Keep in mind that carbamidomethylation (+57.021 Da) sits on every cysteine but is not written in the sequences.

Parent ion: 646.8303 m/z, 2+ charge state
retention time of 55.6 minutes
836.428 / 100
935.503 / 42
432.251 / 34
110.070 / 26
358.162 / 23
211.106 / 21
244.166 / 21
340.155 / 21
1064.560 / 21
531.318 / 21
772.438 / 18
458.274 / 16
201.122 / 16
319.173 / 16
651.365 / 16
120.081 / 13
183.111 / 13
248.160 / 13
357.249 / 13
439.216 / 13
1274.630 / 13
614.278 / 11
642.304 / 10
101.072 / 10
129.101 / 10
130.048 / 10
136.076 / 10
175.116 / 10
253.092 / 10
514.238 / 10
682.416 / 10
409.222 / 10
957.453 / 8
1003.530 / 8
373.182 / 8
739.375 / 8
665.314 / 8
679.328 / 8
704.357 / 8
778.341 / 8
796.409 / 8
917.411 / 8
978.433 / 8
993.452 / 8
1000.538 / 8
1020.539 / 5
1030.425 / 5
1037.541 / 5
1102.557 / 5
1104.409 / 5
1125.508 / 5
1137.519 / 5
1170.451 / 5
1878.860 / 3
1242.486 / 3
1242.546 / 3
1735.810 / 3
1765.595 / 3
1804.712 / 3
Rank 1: EVEVGQFM[+15.9949]LPK (confidence 99%)
Modified residues: oxidation on M8
Elemental formula: C58H93N13O18S
Precursor error: -1.7 ppm
Share of listed intensity explained: 48%
Order not fixed by the main ion series: E1-V2, G5-Q6, F7-M8, P10-K11
Ions assigned: {"836.43": "y_7", "935.50": "y_8", "358.16": "b_3", "211.11": "b_2-H2O", "244.17": "y_2", "340.16": "b_3-H2O", "1064.56": "y_9", "772.44": "y_7-CH4SO", "201.12": "a_2", "651.37": "y_5", "120.08": "F immonium", "357.25": "y_3", "439.22": "b_4-H2O", "642.30": "b_6", "101.07": "Q immonium", "129.10": "y_1-H2O"}

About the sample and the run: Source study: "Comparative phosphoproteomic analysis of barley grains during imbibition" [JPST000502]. Sample conditions: organism: Hordeum vulgare; strain: Golden Promise; material: embryo; extract: phosphopeptide enrichment (HAMMOC, titania). enzyme=trypsin. Measurements were performed with TripleTOF 5600 as the instrument.